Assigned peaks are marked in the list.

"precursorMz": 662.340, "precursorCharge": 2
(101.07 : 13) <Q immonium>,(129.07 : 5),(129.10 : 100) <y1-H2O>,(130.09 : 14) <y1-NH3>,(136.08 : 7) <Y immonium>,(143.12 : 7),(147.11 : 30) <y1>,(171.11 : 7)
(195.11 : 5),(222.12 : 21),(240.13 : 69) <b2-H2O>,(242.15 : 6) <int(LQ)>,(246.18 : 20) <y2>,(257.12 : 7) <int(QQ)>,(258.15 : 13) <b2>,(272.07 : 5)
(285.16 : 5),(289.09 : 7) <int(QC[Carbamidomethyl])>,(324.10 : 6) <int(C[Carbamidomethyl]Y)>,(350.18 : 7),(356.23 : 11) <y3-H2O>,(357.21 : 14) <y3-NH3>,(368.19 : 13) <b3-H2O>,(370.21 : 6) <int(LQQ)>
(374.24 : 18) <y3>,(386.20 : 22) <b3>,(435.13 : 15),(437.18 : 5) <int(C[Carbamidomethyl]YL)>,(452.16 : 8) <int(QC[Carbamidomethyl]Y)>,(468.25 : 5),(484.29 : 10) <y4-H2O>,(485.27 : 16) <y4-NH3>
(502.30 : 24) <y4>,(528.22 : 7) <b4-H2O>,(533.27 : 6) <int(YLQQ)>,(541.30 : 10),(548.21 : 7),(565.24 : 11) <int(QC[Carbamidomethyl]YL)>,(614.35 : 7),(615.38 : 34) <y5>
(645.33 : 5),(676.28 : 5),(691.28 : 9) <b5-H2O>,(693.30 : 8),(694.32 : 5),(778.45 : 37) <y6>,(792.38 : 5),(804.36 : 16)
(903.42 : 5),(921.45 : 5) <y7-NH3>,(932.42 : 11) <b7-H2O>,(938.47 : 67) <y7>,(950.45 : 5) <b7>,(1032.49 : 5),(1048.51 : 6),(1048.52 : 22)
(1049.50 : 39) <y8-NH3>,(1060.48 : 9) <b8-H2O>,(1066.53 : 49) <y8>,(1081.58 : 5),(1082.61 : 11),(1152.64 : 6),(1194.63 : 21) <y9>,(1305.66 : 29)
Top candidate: EKQC[Carbamidomethyl]YLQQVK (99%)
Modified residues: carbamidomethylation on C4; Molecular formula: C57H94N16O18S; Explained intensity: 76%; Precursor neutral mass: 1322.665 Da; Order not shown by the fragments: none

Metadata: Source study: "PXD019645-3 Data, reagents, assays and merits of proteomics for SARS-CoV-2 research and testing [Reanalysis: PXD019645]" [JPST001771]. The sample: material: cells. The proteins had been digested by trypsin. Recorded on Orbitrap Fusion Lumos.